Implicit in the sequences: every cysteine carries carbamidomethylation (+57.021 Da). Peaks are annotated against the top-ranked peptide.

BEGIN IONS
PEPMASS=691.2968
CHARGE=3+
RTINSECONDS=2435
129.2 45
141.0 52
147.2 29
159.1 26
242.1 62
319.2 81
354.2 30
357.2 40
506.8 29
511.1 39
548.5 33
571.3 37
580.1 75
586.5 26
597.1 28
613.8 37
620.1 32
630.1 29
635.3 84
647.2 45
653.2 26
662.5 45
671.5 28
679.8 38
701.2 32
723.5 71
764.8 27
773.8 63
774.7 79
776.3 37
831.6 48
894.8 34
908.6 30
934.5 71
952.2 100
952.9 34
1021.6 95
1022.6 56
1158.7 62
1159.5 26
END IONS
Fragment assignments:
y1-H2O 129.2
y1 147.2
a2 159.1
y3 319.2
b3 354.2
y10^2 511.1
y5 548.5
y11^2 580.1
y6 662.5
y13^2 679.8
y14^2 723.5
y15^2 773.8
y16^2 831.6
y9 934.5
y19-H3PO4^2 952.2
y10 1021.6
y10 M+1 1022.6
y11 1158.7
y11 M+1 1159.5
Ranking:
1. ADS(+79.97)GDTSSIHSSANNTKGDK	85%
2. ADSGDT(+79.97)SSIHSSANNTKGDK	10%
The fragments leave the site open.
Modifications: phosphorylation on S3
Elemental formula: C77H127N26O39P
Share of listed intensity explained: 56%
Organism: Saccharomyces cerevisiae
Measured neutral mass: 2070.869 Da
Residues whose order the peaks leave open: A1-S3, S8-I9, S12-N14, T16-K17, G18-D19

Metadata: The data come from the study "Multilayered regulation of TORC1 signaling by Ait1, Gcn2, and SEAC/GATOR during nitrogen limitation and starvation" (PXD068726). Source species: Saccharomyces cerevisiae. Protease used: trypsin. Note that the instrument was Orbitrap Fusion Lumos. MS2 resolution: low (0.5 m/z tolerance).